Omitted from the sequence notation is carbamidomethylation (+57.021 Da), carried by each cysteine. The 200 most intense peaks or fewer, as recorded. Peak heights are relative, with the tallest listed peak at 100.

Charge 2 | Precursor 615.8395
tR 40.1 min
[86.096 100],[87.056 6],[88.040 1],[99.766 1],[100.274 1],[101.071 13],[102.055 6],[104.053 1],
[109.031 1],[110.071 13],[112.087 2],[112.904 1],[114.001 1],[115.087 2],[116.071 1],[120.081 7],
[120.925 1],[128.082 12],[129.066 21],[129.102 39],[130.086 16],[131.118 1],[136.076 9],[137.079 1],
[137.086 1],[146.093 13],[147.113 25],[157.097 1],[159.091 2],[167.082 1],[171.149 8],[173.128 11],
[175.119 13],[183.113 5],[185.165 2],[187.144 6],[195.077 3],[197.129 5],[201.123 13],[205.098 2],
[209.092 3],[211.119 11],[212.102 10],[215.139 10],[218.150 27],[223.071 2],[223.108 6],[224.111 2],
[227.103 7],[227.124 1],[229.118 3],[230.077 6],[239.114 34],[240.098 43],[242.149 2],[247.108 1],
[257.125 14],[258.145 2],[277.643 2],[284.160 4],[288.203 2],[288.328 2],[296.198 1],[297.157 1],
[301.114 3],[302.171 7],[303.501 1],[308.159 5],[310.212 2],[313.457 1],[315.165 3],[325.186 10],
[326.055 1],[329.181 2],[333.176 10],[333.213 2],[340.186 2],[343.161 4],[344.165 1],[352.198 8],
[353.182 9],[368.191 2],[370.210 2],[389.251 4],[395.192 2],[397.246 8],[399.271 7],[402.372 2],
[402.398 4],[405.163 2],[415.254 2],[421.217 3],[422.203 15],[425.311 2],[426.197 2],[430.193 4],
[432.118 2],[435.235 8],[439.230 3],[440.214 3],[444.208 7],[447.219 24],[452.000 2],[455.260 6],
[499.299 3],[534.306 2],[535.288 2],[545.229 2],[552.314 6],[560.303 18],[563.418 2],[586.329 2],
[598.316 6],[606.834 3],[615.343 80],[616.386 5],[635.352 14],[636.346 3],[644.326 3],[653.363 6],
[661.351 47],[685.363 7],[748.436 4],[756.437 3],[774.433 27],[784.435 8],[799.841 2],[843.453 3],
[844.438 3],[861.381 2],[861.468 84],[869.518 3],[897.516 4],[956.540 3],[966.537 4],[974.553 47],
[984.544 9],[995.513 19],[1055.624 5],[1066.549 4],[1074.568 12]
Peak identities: 147.113 is y1+, 218.150 is y2+, 333.176 is y3+, 447.219 is y4+, 560.303 is y5+, 661.351 is y6+, 774.433 is y7+, 861.468 is y8+, 974.553 is y9+, 257.125 is b2+, 370.210 is b3+, 129.102 is y1-H2O+, 130.086 is y1-NH3+, 201.123 is y2-NH3+, 315.165 is y3-H2O+, 430.193 is y4-NH3+, 644.326 is y6-NH3+, 843.453 is y8-H2O+, 844.438 is y8-NH3+, 956.540 is y9-H2O+, 239.114 is b2-H2O+, 240.098 is b2-NH3+, 352.198 is b3-H2O+, 353.182 is b3-NH3+, 439.230 is b4-H2O+, 440.214 is b4-NH3+, 552.314 is b5-H2O+, 653.363 is b6-H2O+, 995.513 is b9-H2O+, 1066.549 is b10-H2O+, 101.071 is a1+, 606.834 is parent-H2O++, 187.144 is internal-LT-CO, 197.129 is internal-LT-H2O, 215.139 is internal-LT, 230.077 is internal-ND, 242.149 is internal-QI, 284.160 is internal-SLT-H2O, 301.114 is internal-NDA, 302.171 is internal-SLT, 329.181 is internal-QIS, 343.161 is internal-IND, 415.254 is internal-ISLT, 444.208 is internal-TIND, 86.096 is imm. L/I, 87.056 is imm. N, 88.040 is imm. D, 344.165 is internal-IND M+1
Match: QQISLTINDAK, 99%
Formula: C52H91N15O19
Calculated mass: 1229.6616 Da
Precursor error: +2.3 ppm
Intensity explained: 60%
Backbone bonds with an ion: 9 of 10
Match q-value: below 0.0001
Order taken from the database: none

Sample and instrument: Sample origin: Schistosoma mansoni. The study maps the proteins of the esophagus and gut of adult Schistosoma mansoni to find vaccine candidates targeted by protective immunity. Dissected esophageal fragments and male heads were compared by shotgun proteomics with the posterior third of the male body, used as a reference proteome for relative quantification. Conditions of this sample: material: esophageal fragment; time: adult, 45 days after mouse infection. Cleavage enzyme: trypsin.